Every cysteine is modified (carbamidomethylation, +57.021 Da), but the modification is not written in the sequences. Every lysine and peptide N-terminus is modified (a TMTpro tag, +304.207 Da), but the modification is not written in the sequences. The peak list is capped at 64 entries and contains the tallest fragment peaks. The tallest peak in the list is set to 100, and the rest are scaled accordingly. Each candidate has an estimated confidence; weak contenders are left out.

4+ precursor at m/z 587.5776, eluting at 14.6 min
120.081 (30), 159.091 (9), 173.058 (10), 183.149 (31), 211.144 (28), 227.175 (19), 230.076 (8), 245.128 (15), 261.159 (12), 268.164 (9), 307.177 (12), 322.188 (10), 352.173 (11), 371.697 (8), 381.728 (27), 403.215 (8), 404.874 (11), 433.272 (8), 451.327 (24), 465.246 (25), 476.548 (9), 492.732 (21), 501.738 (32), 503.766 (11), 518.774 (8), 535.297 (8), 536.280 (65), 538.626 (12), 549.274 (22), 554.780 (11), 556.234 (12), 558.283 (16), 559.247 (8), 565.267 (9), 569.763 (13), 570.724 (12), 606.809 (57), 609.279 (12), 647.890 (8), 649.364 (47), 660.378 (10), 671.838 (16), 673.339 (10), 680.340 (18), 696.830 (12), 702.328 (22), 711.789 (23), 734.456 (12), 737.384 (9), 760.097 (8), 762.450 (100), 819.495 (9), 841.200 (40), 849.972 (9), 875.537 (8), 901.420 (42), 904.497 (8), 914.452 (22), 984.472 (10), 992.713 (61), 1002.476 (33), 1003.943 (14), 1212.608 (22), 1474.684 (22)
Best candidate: CALLLLFPLTAQHENFR
Match probability: 0.99
Modifications: only the fixed ones | Molecular formula: C102[13C]7H172N26[15N]2O27S | Theoretical neutral mass: 2346.2843 Da | Precursor error: -1.3 ppm | Share of listed intensity explained: 60% | Bond coverage: 13 of 16 | Protein match: Ubiquitin carboxyl-terminal hydrolase isozyme L1 (UCHL1, P09936) | Residues: 47-63 | Protein's organism: Homo sapiens | Order not fixed by the main ion series: A11-Q12, E14-N15, F16-R17
Peaks accounted for: 762.450 b4 | 536.280 b2 | 606.809 y10++ | 649.364 b3 | 901.420 y7 | 1002.476 y8 | 501.738 y8++ | 183.149 internal PL-CO | 120.081 immonium F | 211.144 internal PL | 465.246 b1 | 1212.608 y10 | 549.274 y9-H2O++ | 702.328 y5 | 492.732 y8-H2O++ | 227.175 internal LL | 680.340 y11++ | 558.283 y9++ | 671.838 y11-NH3++ | 245.128 internal FP | 734.456 a4 | 261.159 internal LF | 404.874 y10+++ | 322.188 y2 | 984.472 y8-H2O | 565.267 y4 | 849.972 y14++ | 875.537 b5

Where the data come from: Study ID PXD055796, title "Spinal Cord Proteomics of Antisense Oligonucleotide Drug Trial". The sample analysed here came from Homo sapiens. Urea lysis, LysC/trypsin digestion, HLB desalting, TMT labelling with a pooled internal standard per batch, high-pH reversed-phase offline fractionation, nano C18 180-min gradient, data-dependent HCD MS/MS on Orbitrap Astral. Experimental condition: run type: fraction series; material: spinal cord tissue; extract: high-pH reversed-phase peptide fraction; fraction: 60. Proteins were cut into peptides with trypsin. For these measurements the instrument was Orbitrap Astral and fragmentation was done by HCD.